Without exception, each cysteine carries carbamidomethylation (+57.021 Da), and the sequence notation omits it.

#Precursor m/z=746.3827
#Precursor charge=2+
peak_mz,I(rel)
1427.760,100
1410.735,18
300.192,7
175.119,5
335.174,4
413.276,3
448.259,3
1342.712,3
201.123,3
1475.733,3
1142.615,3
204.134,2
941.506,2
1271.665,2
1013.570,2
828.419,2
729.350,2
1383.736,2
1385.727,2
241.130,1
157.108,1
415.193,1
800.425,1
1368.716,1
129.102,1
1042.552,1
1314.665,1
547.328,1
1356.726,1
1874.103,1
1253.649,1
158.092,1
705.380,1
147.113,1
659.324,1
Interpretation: REELSNVLTQM(ox)R
Chance of being right: 90%
Modified residues: oxidation on M11; Error: -0.2 ppm; Matched intensity: 14%; Cleavages seen: 6 of 11; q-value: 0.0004; Precursor neutral mass: 1490.751 Da; Residues whose order the peaks leave open: R1-E3, L4-N6, Q10-M11
Assigned peaks: 175.119 is y1 +R, 415.193 is b3 +REE, 729.350 is b6 +LSN, 828.419 is b7 +V, 941.506 is b8 +L, 1042.552 is b9 +T, 659.324 is b11++ +QM(ox), 157.108 is y1-H2O, 158.092 is y1-NH3, 1013.570 is y9-CH4SO, 1142.615 is y10-CH4SO, 1271.665 is y11-CH4SO, 1253.649 is b11-CH4SO, 800.425 is a7

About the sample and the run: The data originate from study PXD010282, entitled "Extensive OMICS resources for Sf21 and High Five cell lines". Species in the dataset: Spodoptera frugiperda and Trichoplusia ni. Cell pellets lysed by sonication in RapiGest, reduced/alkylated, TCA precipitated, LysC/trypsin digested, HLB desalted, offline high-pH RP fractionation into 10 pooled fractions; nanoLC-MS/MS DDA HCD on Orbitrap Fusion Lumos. The peptides result from digestion with trypsin. Peaks come from MaxQuant's processed lists, in which most multiply charged fragments are given as 1+.